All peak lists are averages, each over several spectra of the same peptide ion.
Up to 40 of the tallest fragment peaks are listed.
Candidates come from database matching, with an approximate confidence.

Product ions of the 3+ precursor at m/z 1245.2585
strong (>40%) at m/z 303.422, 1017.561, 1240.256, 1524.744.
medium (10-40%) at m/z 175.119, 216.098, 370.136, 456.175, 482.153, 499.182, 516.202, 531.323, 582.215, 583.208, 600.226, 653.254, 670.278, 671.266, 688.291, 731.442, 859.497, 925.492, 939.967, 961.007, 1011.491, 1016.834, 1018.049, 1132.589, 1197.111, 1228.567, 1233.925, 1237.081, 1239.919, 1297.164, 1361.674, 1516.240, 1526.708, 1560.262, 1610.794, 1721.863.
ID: QSNGETAPNDESIN(+0.98)N(+0.98)MLAKGTWQIDSAQSLSGLVR (prob. 30%); alternatively QSNGETAPN(+0.98)DESINN(+0.98)MLAKGTWQIDSAQSLSGLVR (prob. 30%); alternatively QSNGETAPN(+0.98)DESIN(+0.98)NMLAKGTWQIDSAQSLSGLVR (prob. 30%)
Annotation for the leading candidate:
175.119	y_1
531.323	y_5
731.442	y_7
859.497	y_8
1017.561	y_10
1132.589	y_11
216.098	b_2
516.202	b_5
688.291	b_7
370.136	b_4-17
499.182	b_5-17
600.226	b_6-17
670.278	b_7-18
671.266	b_7-17
456.175	internal PNDE

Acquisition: The sample analysed here came from Escherichia coli. For these spectra the fragmentation method was HCD.